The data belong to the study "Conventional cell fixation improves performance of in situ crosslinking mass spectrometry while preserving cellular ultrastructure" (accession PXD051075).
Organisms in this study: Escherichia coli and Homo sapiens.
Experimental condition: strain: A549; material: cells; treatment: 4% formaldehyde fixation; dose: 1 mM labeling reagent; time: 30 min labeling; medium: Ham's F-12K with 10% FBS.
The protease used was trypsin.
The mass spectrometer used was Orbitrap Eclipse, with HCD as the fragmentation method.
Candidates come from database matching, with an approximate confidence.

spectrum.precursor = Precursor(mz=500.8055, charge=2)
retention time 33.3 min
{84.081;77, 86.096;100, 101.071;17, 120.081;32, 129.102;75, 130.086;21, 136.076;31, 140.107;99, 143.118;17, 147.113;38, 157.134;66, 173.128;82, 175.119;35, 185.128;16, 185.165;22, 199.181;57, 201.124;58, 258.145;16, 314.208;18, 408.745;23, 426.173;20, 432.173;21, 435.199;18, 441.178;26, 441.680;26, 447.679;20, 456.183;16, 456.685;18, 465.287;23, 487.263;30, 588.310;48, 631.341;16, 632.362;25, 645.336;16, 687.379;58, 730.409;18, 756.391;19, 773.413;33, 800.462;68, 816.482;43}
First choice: AIK[+56.0262]DKIEK (45%) or ALK[+56.0262]DKIEK (45%)
The sequence fits with Ile and with Leu.
Neutral mass: 999.596 Da
Identified fragments (best match): 84.081 immonium K-NH3; 86.096 immonium L/I; 129.102 y1-H2O; 130.086 y1-NH3; 147.113 y1; 157.134 a2; 185.128 b2; 258.145 y2-H2O; 408.745 y6²⁺; 465.287 y7²⁺; 632.362 y5; 816.482 y6